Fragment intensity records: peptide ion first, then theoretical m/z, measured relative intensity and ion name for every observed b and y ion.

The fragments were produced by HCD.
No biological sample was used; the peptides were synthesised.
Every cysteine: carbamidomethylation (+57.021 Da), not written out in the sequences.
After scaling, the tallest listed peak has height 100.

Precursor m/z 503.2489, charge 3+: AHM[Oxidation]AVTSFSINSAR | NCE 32
• 175.1190 — 13 [y1]
• 209.1033 — 15 [b2]
• 246.1561 — 5 [y2]
• 314.1496 — 3 [b6++]
• 333.1881 — 17 [y3]
• 356.1387 — 16 [b3]
• 397.7114 — 2 [y7++]
• 427.1758 — 23 [b4]
• 431.1998 — 2 [b8++]
• 447.2310 — 100 [y4]
• 526.2442 — 31 [b5]
• 560.3151 — 53 [y5]
• 627.2919 — 10 [b6]
• 647.3471 — 96 [y6]
• 714.3239 — 15 [b7]
• 794.4155 — 22 [y7]
• 861.3923 — 2 [b8]
• 881.4476 — 14 [y8]
• 948.4244 — 5 [b9]
• 982.4952 — 2 [y9]

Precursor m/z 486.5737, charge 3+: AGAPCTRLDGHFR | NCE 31
• 129.0659 — 15 [b2]
• 175.1190 — 7 [y1]
• 200.1030 — 6 [b3]
• 258.6375 — 1 [y4++]
• 322.1874 — 1 [y2]
• 450.7436 — 1 [y7++]
• 501.2674 — 7 [y8++]
• 516.2678 — 9 [y4]
• 581.2827 — 23 [y9++]
• 629.8091 — 100 [y10++]
• 631.2947 — 1 [y5]
• 665.3277 — 13 [y11++]
• 693.8384 — 32 [y12++]
• 827.4193 — 1 [b8]

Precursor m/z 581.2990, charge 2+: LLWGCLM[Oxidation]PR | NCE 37
• 175.1190 — 8 [y1]
• 227.1754 — 19 [b2]
• 272.1717 — 40 [y2]
• 413.2547 — 1 [b3]
• 419.2071 — 17 [y3]
• 468.2149 — 2 [y7++]
• 470.2762 — 2 [b4]
• 532.2912 — 19 [y4]
• 692.3218 — 20 [y5]
• 749.3433 — 100 [y6]
• 935.4226 — 43 [y7]
• 1048.5067 — 2 [y8]

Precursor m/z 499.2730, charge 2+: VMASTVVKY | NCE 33
• 182.0812 — 20 [y1]
• 231.1162 — 64 [b2]
• 302.1533 — 14 [b3]
• 310.1761 — 93 [y2]
• 389.1853 — 2 [b4]
• 409.2445 — 40 [y3]
• 449.7388 — 1 [y8++]
• 490.2330 — 11 [b5]
• 508.3130 — 9 [y4]
• 589.3014 — 6 [b6]
• 609.3607 — 9 [y5]
• 696.3926 — 25 [y6]
• 767.4298 — 100 [y7]
• 898.4703 — 38 [y8]

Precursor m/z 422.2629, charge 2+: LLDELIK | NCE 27
• 147.1128 — 26 [y1]
• 260.1969 — 40 [y2]
• 342.2024 — 13 [b3]
• 373.2809 — 30 [y3]
• 471.2449 — 13 [b4]
• 502.3235 — 100 [y4]

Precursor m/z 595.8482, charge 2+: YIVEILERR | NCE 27
• 175.1190 — 59 [y1]
• 277.1547 — 64 [b2]
• 331.2201 — 100 [y2]
• 343.7190 — 35 [y5++]
• 376.2231 — 17 [b3]
• 408.2403 — 10 [y6++]
• 457.7745 — 53 [y7++]
• 460.2627 — 7 [y3]
• 505.2657 — 33 [b4]
• 514.3166 — 17 [y8++]
• 573.3467 — 20 [y4]
• 618.3497 — 25 [b5]
• 686.4308 — 19 [y5]
• 731.4338 — 12 [b6]
• 815.4734 — 18 [y6]
• 860.4764 — 21 [b7]
• 914.5418 — 33 [y7]
• 1016.5775 — 46 [b8]

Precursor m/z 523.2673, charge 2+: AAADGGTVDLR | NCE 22
• 143.0815 — 100 [b2]
• 175.1190 — 13 [y1]
• 214.1186 — 35 [b3]
• 288.2030 — 19 [y2]
• 329.1456 — 29 [b4]
• 386.1670 — 17 [b5]
• 403.2299 — 16 [y3]
• 416.7116 — 11 [y8++]
• 452.2302 — 60 [y9++]
• 487.7487 — 56 [y10++]
• 502.2984 — 15 [y4]
• 603.3461 — 15 [y5]
• 660.3675 — 26 [y6]
• 717.3890 — 58 [y7]
• 832.4159 — 54 [y8]
• 903.4531 — 50 [y9]